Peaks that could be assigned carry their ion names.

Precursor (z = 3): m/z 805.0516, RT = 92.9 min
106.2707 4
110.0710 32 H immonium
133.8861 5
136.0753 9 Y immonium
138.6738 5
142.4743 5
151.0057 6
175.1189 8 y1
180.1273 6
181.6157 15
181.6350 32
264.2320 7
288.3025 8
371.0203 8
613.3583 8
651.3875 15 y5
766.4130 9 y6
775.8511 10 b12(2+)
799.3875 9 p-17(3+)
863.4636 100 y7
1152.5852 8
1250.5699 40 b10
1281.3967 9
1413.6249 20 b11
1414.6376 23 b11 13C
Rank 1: ERFPSLFEEDYHPDVYTIR - 90%
Modified residues: none | Precursor mass error: -2.3 ppm | Matched intensity: 69% | Cleavages seen: 6 of 18 | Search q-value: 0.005

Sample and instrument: The biological material was derived from Arabidopsis thaliana. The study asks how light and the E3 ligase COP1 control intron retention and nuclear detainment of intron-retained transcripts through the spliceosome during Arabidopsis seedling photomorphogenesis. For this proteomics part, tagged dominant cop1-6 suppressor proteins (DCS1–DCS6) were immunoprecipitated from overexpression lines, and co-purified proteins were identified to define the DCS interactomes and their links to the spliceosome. Immunoprecipitation of tagged DCS proteins, on-bead Lys-C/trypsin digestion, StageTip cleanup; Easy-nLC 1200 with a 35 cm C18 column, 75 min gradient; Orbitrap Eclipse DDA with HCD fragmentation and ion-trap MS2. Conditions of this sample: genotype: DCS3 overexpression (HA tag); treatment: immunoprecipitation bait DCS3 (HA tag). Proteins were proteolysed with trypsin. Fragment ions were generated by HCD.